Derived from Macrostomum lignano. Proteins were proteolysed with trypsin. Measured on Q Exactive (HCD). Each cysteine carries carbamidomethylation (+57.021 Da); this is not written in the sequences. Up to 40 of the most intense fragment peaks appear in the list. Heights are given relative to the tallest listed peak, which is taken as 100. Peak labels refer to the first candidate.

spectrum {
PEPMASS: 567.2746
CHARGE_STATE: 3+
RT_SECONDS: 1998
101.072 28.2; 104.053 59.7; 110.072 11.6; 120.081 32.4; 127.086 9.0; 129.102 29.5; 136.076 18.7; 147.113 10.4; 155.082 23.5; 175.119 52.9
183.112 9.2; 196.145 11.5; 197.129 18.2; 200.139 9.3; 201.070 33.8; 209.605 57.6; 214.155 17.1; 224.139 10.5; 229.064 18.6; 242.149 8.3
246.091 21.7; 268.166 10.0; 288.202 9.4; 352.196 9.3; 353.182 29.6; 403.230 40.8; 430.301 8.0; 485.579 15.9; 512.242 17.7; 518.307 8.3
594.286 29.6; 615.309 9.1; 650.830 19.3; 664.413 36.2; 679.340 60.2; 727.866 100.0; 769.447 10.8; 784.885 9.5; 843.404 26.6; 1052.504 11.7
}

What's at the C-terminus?
R, that is, arginine.

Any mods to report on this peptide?
None to report.

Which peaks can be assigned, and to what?
mz,ion
175.12,y1+ +R
403.23,y3+ +VE
615.31,y5+ +PD
843.40,y7+ +PM
594.29,y10++ +GMR
650.83,y11++ +L
679.34,y12++ +G
727.87,y13++ +P
485.58,y13+++
784.89,y14++ +N
246.09,b2+ +MN
229.06,b2-NH3+
127.09,internal PG-CO
155.08,internal PG
268.17,internal PGL
104.05,imm. M

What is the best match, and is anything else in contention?
MNPGLGMRPMPDVER
Reliability: 0.99
Lower-ranked matches: none in contention